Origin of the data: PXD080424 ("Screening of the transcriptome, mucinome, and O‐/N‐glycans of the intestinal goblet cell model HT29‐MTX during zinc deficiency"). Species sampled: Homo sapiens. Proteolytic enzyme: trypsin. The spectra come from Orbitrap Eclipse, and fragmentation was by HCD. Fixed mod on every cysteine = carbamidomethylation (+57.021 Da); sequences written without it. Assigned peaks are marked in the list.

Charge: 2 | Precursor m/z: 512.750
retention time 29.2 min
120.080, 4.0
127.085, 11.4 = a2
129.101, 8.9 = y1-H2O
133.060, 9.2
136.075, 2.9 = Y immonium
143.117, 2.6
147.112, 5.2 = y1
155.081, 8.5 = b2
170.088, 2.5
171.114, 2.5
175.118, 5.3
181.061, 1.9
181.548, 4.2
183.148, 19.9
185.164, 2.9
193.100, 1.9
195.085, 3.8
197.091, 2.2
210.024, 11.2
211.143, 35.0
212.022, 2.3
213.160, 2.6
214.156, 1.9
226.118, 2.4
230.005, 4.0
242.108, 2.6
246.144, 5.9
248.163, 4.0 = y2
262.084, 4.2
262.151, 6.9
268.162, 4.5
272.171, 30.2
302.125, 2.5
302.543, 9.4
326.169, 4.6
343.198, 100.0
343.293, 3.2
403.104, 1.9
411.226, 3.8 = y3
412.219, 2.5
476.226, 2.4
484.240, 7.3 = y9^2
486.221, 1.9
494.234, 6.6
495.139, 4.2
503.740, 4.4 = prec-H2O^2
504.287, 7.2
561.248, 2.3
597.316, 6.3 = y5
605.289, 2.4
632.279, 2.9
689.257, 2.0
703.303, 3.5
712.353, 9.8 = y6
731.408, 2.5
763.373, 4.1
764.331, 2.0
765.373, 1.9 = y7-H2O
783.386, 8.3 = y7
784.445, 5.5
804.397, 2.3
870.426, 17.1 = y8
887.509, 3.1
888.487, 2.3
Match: GPSADSVYTK 0.99
PTMs: none | Formula: C44H69N11O17 | Calculated mass: 1023.4873 Da | Bonds covered: 8 of 9 | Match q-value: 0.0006 | Peptide ends: one end was not made by the enzyme | Residues the ladder does not order: S6-V7